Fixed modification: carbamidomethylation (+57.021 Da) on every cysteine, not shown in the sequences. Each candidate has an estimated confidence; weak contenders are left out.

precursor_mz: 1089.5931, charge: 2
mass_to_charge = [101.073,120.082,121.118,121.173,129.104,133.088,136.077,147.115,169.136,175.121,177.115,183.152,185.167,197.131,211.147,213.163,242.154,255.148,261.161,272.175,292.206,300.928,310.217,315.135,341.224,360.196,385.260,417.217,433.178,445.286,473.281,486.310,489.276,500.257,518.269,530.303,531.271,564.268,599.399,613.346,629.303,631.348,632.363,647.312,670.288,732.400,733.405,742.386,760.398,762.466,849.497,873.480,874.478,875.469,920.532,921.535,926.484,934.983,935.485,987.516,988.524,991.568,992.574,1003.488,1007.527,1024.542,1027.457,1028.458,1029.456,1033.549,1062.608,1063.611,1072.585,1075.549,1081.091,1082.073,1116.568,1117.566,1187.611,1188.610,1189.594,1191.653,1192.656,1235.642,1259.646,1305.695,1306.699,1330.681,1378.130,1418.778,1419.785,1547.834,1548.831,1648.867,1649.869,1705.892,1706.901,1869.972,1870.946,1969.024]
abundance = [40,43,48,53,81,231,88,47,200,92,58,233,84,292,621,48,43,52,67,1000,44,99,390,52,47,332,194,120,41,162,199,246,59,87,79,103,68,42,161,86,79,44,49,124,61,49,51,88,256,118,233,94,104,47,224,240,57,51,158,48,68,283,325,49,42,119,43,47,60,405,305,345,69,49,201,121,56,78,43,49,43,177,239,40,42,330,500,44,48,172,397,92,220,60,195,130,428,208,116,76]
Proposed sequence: IPVYGTELNEAAASYLTIPR 99%
Share of listed intensity explained: 67%; Cleavages seen: 18 of 19; Protein's organism: Carnobacterium maltaromaticum; Precursor neutral mass: 2177.172 Da; Order not fixed by the main ion series: I1-P2
Peak labels: 175.121 y1; 272.175 y2; 385.260 y3; 486.310 y4; 599.399 y5; 762.466 y6; 849.497 y7; 920.532 y8; 991.568 y9; 1062.608 y10; 1191.653 y11; 1305.695 y12; 1418.778 y13; 1547.834 y14; 1648.867 y15; 1705.892 y16; 934.983 y17 2+; 211.147 b2; 310.217 b3; 473.281 b4; 530.303 b5; 631.348 b6; 760.398 b7; 873.480 b8; 1116.568 b10; 1187.611 b11; 255.148 y2-NH3; 1024.542 y19-NH3 2+; 292.206 b3-H2O; 613.346 b6-H2O; 742.386 b7-H2O; 183.152 a2; 445.286 a4; 732.400 a7; 169.136 PV-CO internal; 197.131 PV internal; 315.135 NEA internal; 360.196 PVY internal; 417.217 PVYG internal; 518.269 PVYGT internal; 647.312 PVYGTE internal; 136.077 immonium Y; 874.478 b8 isotope; 921.535 y8 isotope; 992.574 y9 isotope; 1063.611 y10 isotope; 1117.566 b10 isotope; 1188.610 b11 isotope; 1192.656 y11 isotope; 1306.699 y12 isotope

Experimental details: Conditions of this sample: material: bacterial cells; medium: meat simulation medium; time: exponential growth phase. The protease here was trypsin. Acquisition details: instrument Q Exactive HF-X, fragmentation HCD.